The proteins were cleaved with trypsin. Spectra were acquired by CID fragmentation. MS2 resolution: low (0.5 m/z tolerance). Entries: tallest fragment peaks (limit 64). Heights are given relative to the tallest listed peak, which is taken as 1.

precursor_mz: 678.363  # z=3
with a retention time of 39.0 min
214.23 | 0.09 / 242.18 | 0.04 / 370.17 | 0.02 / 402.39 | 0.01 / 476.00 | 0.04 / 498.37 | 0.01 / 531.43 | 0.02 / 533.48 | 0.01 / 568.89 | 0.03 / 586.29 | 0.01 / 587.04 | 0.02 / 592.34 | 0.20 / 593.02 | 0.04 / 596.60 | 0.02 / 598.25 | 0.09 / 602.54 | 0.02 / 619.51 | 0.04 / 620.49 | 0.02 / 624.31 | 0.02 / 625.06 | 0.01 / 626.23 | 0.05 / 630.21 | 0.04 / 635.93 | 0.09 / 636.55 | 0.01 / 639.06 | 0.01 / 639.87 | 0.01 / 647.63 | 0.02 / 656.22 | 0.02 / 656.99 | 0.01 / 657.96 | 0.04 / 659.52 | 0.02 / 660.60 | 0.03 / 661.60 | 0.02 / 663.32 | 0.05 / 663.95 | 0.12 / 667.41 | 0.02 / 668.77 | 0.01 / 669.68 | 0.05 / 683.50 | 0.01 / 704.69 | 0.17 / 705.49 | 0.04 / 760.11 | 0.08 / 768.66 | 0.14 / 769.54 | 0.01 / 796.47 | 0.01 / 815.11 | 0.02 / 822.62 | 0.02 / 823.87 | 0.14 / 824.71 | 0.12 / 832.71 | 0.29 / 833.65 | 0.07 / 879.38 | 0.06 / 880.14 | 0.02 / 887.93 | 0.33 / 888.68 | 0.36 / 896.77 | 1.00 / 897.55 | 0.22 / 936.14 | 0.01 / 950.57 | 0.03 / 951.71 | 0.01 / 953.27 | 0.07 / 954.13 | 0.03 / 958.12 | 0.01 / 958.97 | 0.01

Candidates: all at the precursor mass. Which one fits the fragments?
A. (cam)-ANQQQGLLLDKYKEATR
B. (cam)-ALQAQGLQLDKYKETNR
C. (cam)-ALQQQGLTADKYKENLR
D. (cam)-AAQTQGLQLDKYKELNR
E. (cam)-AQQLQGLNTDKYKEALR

Select C ((cam)-ALQQQGLTADKYKENLR).

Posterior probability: 90%
What each peak is:
- 896.77: y15++
- 887.93: y15-H2O++ or y15-NH3++
- 832.71: y14++
- 592.34: y15-H2O+++ or y15-NH3+++
- 704.69: y12++
- 823.87: y14-H2O++ or y14-NH3++
- 768.66: y13++
- 214.23: a2
- 598.25: y15+++ or a5
- 635.93: y16+++
- 953.27: y16++
- 879.38: b8-H2O
- 626.23: b5
- 619.51: y10++
- 242.18: b2
- 950.57: y7
- 568.89: y9++
- 531.43: y4
- 951.71: y7 isotope